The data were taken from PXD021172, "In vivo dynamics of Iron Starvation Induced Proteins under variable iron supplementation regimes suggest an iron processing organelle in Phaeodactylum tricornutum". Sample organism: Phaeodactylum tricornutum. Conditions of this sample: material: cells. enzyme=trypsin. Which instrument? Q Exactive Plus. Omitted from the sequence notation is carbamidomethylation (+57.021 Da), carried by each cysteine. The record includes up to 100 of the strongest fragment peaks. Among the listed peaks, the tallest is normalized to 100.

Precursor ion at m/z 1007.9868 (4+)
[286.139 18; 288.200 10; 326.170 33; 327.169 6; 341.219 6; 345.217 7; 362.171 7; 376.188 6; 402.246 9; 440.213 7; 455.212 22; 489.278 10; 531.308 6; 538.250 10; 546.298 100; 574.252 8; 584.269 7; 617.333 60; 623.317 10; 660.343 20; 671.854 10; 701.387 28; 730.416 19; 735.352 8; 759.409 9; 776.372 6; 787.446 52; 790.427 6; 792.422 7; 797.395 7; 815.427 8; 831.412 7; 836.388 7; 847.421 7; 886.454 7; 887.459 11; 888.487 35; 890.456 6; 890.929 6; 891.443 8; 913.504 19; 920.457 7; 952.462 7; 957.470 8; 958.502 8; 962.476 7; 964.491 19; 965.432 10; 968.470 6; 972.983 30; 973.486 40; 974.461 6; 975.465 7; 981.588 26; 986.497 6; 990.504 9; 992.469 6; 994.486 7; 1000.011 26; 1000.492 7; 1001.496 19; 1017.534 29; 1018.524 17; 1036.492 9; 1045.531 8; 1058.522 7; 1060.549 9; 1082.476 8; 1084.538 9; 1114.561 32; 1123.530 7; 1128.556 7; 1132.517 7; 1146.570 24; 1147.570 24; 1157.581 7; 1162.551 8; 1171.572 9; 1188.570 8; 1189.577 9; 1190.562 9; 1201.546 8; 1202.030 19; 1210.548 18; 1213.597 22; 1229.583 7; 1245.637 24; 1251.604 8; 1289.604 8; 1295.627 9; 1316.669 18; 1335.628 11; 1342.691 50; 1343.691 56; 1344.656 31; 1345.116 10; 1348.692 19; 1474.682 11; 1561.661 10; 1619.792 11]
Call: FDVTELMEWHSADEKTAGDVGTPVAPVEETGLAGSGGRL
How sure: high, 90%
Mass error: +1.8 ppm; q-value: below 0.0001; Source protein: Small ribosomal subunit protein eS1 (PHATRDRAFT_17545, B7FPM3); Residues: 223-261; Measured neutral mass: 4027.918 Da
Fragment ions: 546.298 = y6 | 617.333 = y7 | 1343.691 = y14+i | 787.446 = y9 | 1342.691 = y14 | 888.487 = y10 | 326.170 = internal PVE | 1017.534 = y11 | 1245.637 = y13 | 1147.570 = y12+i | 1146.570 = y12 | 455.212 = internal PVEE | 730.416 = y8 | 1202.030 = b22-NH3^2 | 1210.548 = b22^2 | 1335.628 = b25-NH3^2 | 1561.661 = b13 | 623.317 = y13^2 | 288.200 = y2 | 671.854 = y14^2 | 965.432 = b8 | 489.278 = y5 | 402.246 = y4 | 1189.577 = y35^3 | 574.252 = b5-H2O | 1201.546 = b22-H2O^2 | 836.388 = b7 | 1128.556 = y12-H2O | 1000.492 = y11-NH3 | 362.171 = b3